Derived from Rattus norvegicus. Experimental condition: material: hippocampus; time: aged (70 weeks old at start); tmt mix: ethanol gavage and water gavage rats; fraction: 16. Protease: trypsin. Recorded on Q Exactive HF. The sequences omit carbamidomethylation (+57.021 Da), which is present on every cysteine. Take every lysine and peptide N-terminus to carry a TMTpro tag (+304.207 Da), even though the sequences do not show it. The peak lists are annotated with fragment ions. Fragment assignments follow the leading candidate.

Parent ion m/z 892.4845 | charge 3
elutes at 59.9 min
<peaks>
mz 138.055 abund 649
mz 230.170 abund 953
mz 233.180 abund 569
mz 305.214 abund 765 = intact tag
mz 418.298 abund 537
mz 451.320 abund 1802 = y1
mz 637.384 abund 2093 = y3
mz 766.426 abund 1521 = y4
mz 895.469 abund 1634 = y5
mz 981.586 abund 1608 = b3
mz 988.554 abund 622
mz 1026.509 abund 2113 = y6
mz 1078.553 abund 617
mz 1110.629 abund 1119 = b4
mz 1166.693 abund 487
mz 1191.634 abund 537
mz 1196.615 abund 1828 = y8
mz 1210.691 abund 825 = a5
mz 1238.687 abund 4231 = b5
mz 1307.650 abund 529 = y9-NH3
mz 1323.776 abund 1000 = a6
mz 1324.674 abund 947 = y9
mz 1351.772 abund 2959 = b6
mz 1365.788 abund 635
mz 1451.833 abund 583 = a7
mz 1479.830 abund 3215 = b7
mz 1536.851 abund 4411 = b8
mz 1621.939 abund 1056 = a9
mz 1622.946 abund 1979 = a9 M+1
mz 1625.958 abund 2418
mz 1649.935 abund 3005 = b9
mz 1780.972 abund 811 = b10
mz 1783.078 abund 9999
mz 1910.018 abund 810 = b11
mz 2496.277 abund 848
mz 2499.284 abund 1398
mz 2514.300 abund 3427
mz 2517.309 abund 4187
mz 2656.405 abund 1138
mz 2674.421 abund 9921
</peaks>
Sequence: EKDEQIQGLMEEGEK
Posterior probability: 0.99
Mods: only the fixed ones
Precursor mass error: +0.4 ppm
Matched intensity: 51%
Backbone bonds with an ion: 11 of 14
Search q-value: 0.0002